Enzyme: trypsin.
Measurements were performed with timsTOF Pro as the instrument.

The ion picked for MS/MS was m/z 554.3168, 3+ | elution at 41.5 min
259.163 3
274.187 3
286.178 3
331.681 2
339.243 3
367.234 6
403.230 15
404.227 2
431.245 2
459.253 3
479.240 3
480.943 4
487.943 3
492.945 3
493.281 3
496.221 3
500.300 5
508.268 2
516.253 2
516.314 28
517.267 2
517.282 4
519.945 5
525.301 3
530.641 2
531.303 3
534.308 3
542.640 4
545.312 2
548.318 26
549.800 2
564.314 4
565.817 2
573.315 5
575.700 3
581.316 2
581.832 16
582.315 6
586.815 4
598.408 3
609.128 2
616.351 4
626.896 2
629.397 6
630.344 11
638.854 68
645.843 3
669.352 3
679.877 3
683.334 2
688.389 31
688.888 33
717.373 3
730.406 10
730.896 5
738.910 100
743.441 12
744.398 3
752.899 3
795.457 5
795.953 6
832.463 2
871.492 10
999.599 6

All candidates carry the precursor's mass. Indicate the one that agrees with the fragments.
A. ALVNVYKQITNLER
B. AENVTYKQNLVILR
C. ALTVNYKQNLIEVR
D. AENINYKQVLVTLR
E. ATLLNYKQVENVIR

Answer: C
In terms of matched b and y ions, the counts are 2 for A, 1 for B, 15 for C, 1 for D and 3 for E.

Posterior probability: 99%
Peak annotations:
mz,ion
274.187,y2+
286.178,b3+
367.234,b4-H2O+
403.230,y3+
492.945,y12+++
493.281,y12+++ isotope
500.300,y8++
508.268,b9-NH3++
516.314,y4+
530.641,y13+++
548.318,parent-H2O+++
564.314,b10-H2O++
573.315,b10++
581.832,y9++
629.397,y5+
630.344,y10-NH3++
638.854,y10++
679.877,y11-NH3++
688.389,y11++
688.888,y11++ isotope
730.406,y12-NH3++
738.910,y12++
743.441,y6+
795.457,y13++
795.953,y13++ isotope
871.492,y7+
999.599,y8+